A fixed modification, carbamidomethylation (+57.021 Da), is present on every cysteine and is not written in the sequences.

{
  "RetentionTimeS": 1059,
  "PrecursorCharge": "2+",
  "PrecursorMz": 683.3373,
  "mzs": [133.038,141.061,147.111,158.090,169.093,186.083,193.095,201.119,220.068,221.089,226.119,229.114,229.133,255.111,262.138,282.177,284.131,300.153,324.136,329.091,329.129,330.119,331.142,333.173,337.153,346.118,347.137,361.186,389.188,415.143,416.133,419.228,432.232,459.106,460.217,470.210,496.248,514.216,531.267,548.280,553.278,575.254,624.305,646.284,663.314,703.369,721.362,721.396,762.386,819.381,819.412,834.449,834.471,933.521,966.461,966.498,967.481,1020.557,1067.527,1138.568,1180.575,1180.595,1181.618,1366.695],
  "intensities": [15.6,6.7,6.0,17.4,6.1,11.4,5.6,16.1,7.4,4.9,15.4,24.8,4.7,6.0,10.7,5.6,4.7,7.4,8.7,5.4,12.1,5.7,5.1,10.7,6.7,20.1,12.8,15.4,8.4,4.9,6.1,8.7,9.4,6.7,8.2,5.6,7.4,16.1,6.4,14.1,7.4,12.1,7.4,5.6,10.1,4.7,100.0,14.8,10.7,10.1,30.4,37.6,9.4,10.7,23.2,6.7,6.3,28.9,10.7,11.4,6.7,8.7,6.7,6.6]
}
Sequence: NACSVLPAGYADK
Certainty: high
Other possibilities: -
Modified residues: only the fixed ones | Formula: C58H92N16O20S | Calculated mass: 1364.6395 Da | Error: +15.1 ppm | Backbone bonds with an ion: 11 of 12 | Neutral mass: 1364.660 Da
Assignments: y7 = 721.362, y8 = 834.449, y10 = 1020.557, b3 = 346.118, a2 = 158.090, b5-H2O = 514.216, int(PAG) = 226.119, y7++ = 361.186, int(CSV) = 347.137, int(CSV-H2O) = 329.129, int(PAGYAD) = 575.254, b2 = 186.083, y2 = 262.138, y3 = 333.173, y9 = 933.521, int(PAGY) = 389.188, int(PAGYA) = 460.217, y4 = 496.248, y5 = 553.278, y6 = 624.305, y11 = 1180.575, b4-NH3 = 416.133, y1 = 147.111, b3-NH3 = 329.091, b4-H2O = 415.143, y7-H2O = 703.369

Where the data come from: The specimen is from Schistosoma haematobium. Sample details: run type: fraction series; strain: Egyptian strain; extract: OFFGEL fraction, trypsin digest; fraction: 8. Digestion: trypsin. Data acquired on TripleTOF 5600.